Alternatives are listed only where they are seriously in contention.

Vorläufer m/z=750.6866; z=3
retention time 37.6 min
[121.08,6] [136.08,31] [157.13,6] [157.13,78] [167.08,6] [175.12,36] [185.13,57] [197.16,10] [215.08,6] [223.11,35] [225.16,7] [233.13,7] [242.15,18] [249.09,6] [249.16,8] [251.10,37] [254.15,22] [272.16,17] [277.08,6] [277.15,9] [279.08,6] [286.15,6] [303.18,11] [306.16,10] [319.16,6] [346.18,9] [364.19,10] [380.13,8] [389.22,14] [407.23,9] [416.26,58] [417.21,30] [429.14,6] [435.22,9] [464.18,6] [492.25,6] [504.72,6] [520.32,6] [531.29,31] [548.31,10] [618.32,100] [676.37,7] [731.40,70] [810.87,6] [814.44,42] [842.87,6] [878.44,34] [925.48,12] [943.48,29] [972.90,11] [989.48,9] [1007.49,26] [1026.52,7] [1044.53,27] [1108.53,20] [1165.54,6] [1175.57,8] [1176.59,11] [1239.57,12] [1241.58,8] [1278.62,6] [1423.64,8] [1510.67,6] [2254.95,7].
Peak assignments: 175.12: y_1 +R; 303.18: y_2 +Q; 416.26: y_3 +L; 531.29: y_4 +D; 618.32: y_5 +S; 731.40: y_6 +L; 878.44: y_7 +M[Oxidation]; 1007.49: y_8 +E; 1108.53: y_9 +T; 1239.57: y_10 +M; 185.13: b_2 +AL; 272.16: b_3 +S; 435.22: b_4 +Y; 548.31: b_5 +L; 676.37: b_6 +Q; 286.15: y_2-NH3; 814.44: y_7-CH4SO; 943.48: y_8-CH4SO; 989.48: y_8-H2O; 1044.53: y_9-CH4SO; 1175.57: y_10-CH4SO; 842.87: y_14-H2O 2+; 254.15: b_3-H2O; 417.21: b_4-H2O; 157.13: a_2; 407.23: a_4; 520.32: a_5; 223.11: internal SY-CO; 242.15: internal LQ; 249.09: internal TM[Oxidation]; 249.16: internal YL-CO; 251.10: internal SY; 277.08: internal EM[Oxidation]; 277.15: internal YL; 279.08: internal M[Oxidation]M; 346.18: internal LSY-H2O; 364.19: internal LSY; 380.13: internal TM[Oxidation]M; 464.18: internal QSTM[Oxidation]; 492.25: internal SYLQ; 136.08: imm. Y
Sequence: ALSYLQSTM[Oxidation]MTEM[Oxidation]LSDLQR, very likely or ALSYLQSTMM[Oxidation]TEM[Oxidation]LSDLQR, long shot
Localization is not certain.
PTMs: oxidation on M9 and oxidation on M13; Chemical formula: C93H156N24O34S3; Calculated mass: 2249.0378 Da; Mass error: +0.1 ppm; Bonds covered: 15 of 18; Observed mass: 2249.038 Da; Stretches of unproven order: A1-L2, S7-M9

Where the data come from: Digested with trypsin. The instrument in this experiment was Q Exactive.